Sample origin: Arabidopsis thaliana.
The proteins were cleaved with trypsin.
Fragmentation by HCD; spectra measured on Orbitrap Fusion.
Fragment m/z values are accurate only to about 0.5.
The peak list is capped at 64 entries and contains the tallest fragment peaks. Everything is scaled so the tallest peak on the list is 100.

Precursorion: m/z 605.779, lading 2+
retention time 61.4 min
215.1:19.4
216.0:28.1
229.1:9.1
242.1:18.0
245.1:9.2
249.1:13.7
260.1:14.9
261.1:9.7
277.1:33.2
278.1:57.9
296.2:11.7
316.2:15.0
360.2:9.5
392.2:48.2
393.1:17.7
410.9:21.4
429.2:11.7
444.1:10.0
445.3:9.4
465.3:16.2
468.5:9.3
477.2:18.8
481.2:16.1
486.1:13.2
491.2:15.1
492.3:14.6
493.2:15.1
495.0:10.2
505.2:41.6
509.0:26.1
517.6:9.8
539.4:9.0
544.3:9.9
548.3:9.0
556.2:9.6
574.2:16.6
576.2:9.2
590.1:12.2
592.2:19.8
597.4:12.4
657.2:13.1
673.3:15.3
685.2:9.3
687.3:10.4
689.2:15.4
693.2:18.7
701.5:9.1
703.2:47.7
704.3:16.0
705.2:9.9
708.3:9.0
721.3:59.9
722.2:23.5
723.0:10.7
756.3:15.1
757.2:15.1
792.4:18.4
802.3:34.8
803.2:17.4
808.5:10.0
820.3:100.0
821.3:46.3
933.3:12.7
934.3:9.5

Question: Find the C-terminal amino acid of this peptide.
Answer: Residue: alanine (A).

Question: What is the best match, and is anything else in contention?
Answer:
1. M(ox)EDLSEVITSA	high, 99%

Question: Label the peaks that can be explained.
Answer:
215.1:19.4 [n/a]
216.0:28.1 [n/a]
229.1:9.1 [n/a]
242.1:18.0 [n/a]
245.1:9.2 [n/a]
249.1:13.7 [a2]
260.1:14.9 [y3-H2O]
261.1:9.7 [n/a]
277.1:33.2 [b2]
278.1:57.9 [y3]
296.2:11.7 [n/a]
316.2:15.0 [n/a]
360.2:9.5 [n/a]
392.2:48.2 [b3]
393.1:17.7 [b3 isotope]
410.9:21.4 [n/a]
429.2:11.7 [n/a]
444.1:10.0 [n/a]
445.3:9.4 [n/a]
465.3:16.2 [n/a]
468.5:9.3 [n/a]
477.2:18.8 [a4]
481.2:16.1 [n/a]
486.1:13.2 [n/a]
491.2:15.1 [n/a]
492.3:14.6 [n/a]
493.2:15.1 [n/a]
495.0:10.2 [n/a]
505.2:41.6 [b4]
509.0:26.1 [n/a]
517.6:9.8 [n/a]
539.4:9.0 [n/a]
544.3:9.9 [n/a]
548.3:9.0 [n/a]
556.2:9.6 [n/a]
574.2:16.6 [b5-H2O]
576.2:9.2 [n/a]
590.1:12.2 [n/a]
592.2:19.8 [b5]
597.4:12.4 [n/a]
657.2:13.1 [n/a]
673.3:15.3 [n/a]
685.2:9.3 [n/a]
687.3:10.4 [n/a]
689.2:15.4 [n/a]
693.2:18.7 [n/a]
701.5:9.1 [n/a]
703.2:47.7 [b6-H2O]
704.3:16.0 [b6-H2O isotope]
705.2:9.9 [n/a]
708.3:9.0 [n/a]
721.3:59.9 [b6]
722.2:23.5 [b6 isotope]
723.0:10.7 [n/a]
756.3:15.1 [n/a]
757.2:15.1 [n/a]
792.4:18.4 [n/a]
802.3:34.8 [b7-H2O]
803.2:17.4 [b7-H2O isotope]
808.5:10.0 [n/a]
820.3:100.0 [b7]
821.3:46.3 [b7 isotope]
933.3:12.7 [n/a]
934.3:9.5 [n/a]

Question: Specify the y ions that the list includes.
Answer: y3.

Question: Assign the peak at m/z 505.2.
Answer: Assignment for m/z 505.2: b4, i.e. the first 4 residues (MEDL), charge 1+.

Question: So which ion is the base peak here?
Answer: The peak at m/z 820.3 belongs to b7, i.e. the first 7 residues (MEDLSEV), charge 1+.

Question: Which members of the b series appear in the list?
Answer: b2, b3, b4, b5, b6 and b7.